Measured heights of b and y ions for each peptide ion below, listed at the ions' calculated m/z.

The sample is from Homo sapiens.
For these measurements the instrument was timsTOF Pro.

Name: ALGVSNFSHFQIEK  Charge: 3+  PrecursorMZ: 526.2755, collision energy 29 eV
696.849 / 100 = y12++
664.366 / 89 = y5
618.804 / 64 = y10++
888.457 / 53 = y7
1035.526 / 43 = y8
401.216 / 42 = y6++
1149.569 / 39 = y9
518.267 / 37 = y8++
242.150 / 35 = b3
389.239 / 35 = y3
753.391 / 31 = y13++
444.732 / 30 = y7++
276.155 / 30 = y2
517.298 / 30 = y4
668.338 / 29 = y11++
341.218 / 28 = b4
801.425 / 23 = y6
575.288 / 22 = y9++
1236.601 / 22 = y10

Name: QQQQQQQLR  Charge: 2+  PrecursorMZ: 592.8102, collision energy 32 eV
257.124 / 100 = b2
928.496 / 77 = y7
385.183 / 76 = b3
800.437 / 56 = y6
544.320 / 47 = y4
1056.554 / 40 = y8
672.379 / 32 = y5

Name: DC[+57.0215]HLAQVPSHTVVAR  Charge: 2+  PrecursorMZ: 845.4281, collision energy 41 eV
597.245 / 100 = b5
824.372 / 96 = b7
1444.700 / 86 = b13
682.399 / 79 = y6
725.304 / 73 = b6
1345.632 / 69 = b12
1277.732 / 62 = y12
866.484 / 60 = y8
1093.611 / 57 = y10
413.124 / 55 = b3
1164.648 / 55 = y11
1145.516 / 50 = b10
526.208 / 47 = b4
965.553 / 33 = y9

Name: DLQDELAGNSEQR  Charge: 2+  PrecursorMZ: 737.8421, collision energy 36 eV
761.354 / 100 = y7
690.317 / 94 = y6
601.246 / 47 = b5
1003.480 / 45 = y9
472.204 / 38 = b4
303.178 / 37 = y2
357.177 / 32 = b3
519.252 / 32 = y4
874.438 / 32 = y8
956.432 / 25 = b9
1118.507 / 24 = y10
785.368 / 23 = b7
1246.566 / 20 = y11
842.389 / 18 = b8
714.330 / 16 = b6
633.295 / 15 = y5
432.220 / 14 = y3

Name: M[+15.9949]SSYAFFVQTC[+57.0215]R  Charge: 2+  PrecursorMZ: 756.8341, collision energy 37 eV
957.461 / 100 = y7
1028.498 / 85 = y8
810.393 / 76 = y6
556.207 / 69 = b5
1077.471 / 67 = b9
485.170 / 63 = b4
564.256 / 63 = y4
850.344 / 63 = b7
235.075 / 50 = b2
703.276 / 42 = b6
949.412 / 42 = b8
1191.562 / 38 = y9
663.324 / 37 = y5
436.197 / 34 = y3
322.107 / 32 = b3
1278.594 / 29 = y10

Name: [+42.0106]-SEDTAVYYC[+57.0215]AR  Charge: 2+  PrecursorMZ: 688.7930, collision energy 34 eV
732.313 / 100 = y5
1003.467 / 74 = y8
1118.494 / 69 = y9
831.382 / 66 = y6
406.187 / 51 = y3
902.419 / 34 = y7

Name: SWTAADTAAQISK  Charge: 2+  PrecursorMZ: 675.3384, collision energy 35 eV
274.119 / 100 = b2
904.473 / 88 = y9
347.229 / 79 = y3
446.203 / 77 = b4
617.362 / 72 = y6
833.436 / 69 = y8
375.166 / 68 = b3
718.409 / 66 = y7
546.325 / 64 = y5
517.241 / 61 = b5
975.511 / 58 = y10
475.287 / 56 = y4
1076.558 / 51 = y11
733.315 / 33 = b7
875.389 / 31 = b9

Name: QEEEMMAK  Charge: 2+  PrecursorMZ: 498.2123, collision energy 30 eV
480.231 / 100 = y4
349.190 / 86 = y3
738.316 / 70 = y6
609.273 / 67 = y5
867.359 / 48 = y7
258.108 / 41 = b2
218.150 / 41 = y2
647.234 / 31 = b5
516.194 / 27 = b4
778.275 / 22 = b6
849.312 / 18 = b7

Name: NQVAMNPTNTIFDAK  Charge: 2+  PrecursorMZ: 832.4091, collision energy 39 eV
413.214 / 100 = b4
1006.520 / 80 = y9
1251.604 / 56 = y11
243.109 / 48 = b2
342.177 / 41 = b3
480.245 / 35 = y4
1120.563 / 33 = y10
658.298 / 26 = b6
808.420 / 26 = y7
755.350 / 24 = b7
970.441 / 24 = b9
909.468 / 23 = y8
544.255 / 22 = b5
333.177 / 21 = y3
1421.709 / 21 = y13
1322.641 / 20 = y12
694.377 / 17 = y6
593.329 / 12 = y5
1184.573 / 10 = b11

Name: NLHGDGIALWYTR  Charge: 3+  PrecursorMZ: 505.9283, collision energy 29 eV
738.393 / 100 = y5
707.347 / 68 = b7
594.263 / 66 = b6
625.309 / 66 = y4
439.230 / 40 = y3
778.384 / 40 = b8
809.430 / 35 = y6
891.468 / 34 = b9

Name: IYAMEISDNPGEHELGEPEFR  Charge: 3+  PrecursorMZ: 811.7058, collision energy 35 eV
650.302 / 100 = y11++
755.850 / 79 = y13++
813.363 / 78 = y14++
451.230 / 72 = y3
856.879 / 70 = y15++
977.943 / 70 = y17++
348.192 / 66 = b3
548.283 / 64 = y4
1078.981 / 61 = y19++
913.421 / 59 = y16++
734.347 / 58 = y6
608.275 / 56 = b5
808.391 / 52 = b7
479.232 / 50 = b4
698.828 / 48 = y12++
1043.463 / 43 = y18++
1396.649 / 32 = y12
1160.513 / 27 = y20++
847.431 / 23 = y7